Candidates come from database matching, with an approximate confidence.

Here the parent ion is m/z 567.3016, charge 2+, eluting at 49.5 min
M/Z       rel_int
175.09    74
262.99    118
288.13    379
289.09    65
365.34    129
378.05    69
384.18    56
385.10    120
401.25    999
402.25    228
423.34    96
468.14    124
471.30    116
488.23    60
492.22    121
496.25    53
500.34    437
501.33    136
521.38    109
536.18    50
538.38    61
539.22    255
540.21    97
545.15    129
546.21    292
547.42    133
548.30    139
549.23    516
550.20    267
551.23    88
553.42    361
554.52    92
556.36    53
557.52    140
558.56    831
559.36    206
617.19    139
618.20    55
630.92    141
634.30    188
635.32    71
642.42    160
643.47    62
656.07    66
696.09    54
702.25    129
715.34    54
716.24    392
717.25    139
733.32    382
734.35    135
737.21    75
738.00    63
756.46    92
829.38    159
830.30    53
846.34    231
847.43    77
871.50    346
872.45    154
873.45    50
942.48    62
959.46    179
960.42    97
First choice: FDDNAAVIIR
How sure: 99%
Chemical formula: C50H80N14O16
Monoisotopic mass: 1132.5877 Da
Precursor mass error: +0.9 ppm
Matched intensity: 64%
Cleavages seen: 7 of 9
Protein: Large ribosomal subunit protein uL14 (rplN, Q8E7T1)
Position in protein: 79-88
Species: Streptococcus agalactiae
Precursor neutral mass: 1132.589 Da
Residues whose order the peaks leave open: F1-D2
Peak assignments: 175.09 = y1 +R, 288.13 = y2 +I, 401.25 = y3 +I, 500.34 = y4 +V, 642.42 = y6 +AA, 756.46 = y7 +N, 871.50 = y8 +D, 262.99 = b2 +FD, 378.05 = b3 +D, 492.22 = b4 +N, 634.30 = b6 +AA, 733.32 = b7 +V, 846.34 = b8 +I, 959.46 = b9 +I, 384.18 = y3-NH3, 545.15 = b5-H2O, 546.21 = b5-NH3, 617.19 = b6-NH3, 715.34 = b7-H2O, 716.24 = b7-NH3, 829.38 = b8-NH3, 942.48 = b9-NH3, 558.56 = prec-H2O++, 402.25 = y3 13C, 501.33 = y4 13C, 618.20 = b6-NH3 13C, 635.32 = b6 13C, 643.47 = y6 13C, 717.25 = b7-NH3 13C, 734.35 = b7 13C, 830.30 = b8-NH3 13C, 847.43 = b8 13C, 872.45 = y8 13C, 960.42 = b9 13C

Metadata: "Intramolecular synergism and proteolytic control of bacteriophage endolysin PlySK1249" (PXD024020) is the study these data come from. Species listed for the study: Streptococcus agalactiae FSL S3-026 and Streptococcus dysgalactiae subsp. equisimilis SK1249. The study examines how the multidomain architecture of the Streptococcus dysgalactiae phage endolysin PlySK1249 (amidase, LysM binding and CHAP endopeptidase domains) contributes to lysis and how host cell wall proteases cleave it. LC-MS/MS was used for three purposes: peptidoglycan digests from the full enzyme and truncated constructs, gel bands of proteolysed endolysin, and size-exclusion fractions of a cell wall protein extract, to identify the proteases. Digest: trypsin. Expect fragment mass errors of up to 0.5 m/z.